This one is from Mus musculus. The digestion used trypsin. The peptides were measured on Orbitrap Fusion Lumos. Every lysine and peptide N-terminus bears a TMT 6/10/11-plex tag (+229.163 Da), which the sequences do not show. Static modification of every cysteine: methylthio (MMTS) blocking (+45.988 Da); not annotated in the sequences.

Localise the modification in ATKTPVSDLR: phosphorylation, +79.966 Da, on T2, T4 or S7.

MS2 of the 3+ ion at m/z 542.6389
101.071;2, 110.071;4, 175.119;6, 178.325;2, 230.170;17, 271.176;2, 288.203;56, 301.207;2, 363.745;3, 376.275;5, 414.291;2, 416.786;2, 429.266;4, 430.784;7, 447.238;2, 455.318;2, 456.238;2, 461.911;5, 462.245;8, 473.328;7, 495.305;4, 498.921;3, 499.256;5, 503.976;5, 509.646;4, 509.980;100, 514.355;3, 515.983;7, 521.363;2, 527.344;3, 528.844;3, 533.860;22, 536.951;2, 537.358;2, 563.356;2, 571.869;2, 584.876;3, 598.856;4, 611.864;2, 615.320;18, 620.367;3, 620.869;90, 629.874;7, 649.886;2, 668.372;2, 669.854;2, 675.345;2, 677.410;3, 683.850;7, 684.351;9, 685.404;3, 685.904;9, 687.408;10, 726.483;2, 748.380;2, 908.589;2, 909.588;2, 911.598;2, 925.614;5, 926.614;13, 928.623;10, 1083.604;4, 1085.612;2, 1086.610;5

The site of modification is S7; the peptide is ATKTPVS(+79.97)DLR. Localization to S7 is in line with b_4^2 at 430.784 and b_6^2 at 528.844; localization to T4 is not. The modification must be on S7, not on T2, to fit b_4^2 at 430.784 and b_6^2 at 528.844.

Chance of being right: 99%
Peak identities:
y_1	175.12
tag ion	230.17
y_2-NH3	271.18
y_2	288.20
b_1	301.21
b_4^2	430.78
parent-H3PO4^3	509.98
b_6^2	528.84
b_7-H3PO4^2	563.36
b_8-H3PO4^2	620.87
y_6-H3PO4	668.37
b_8^2	669.85
b_9-H3PO4^2	677.41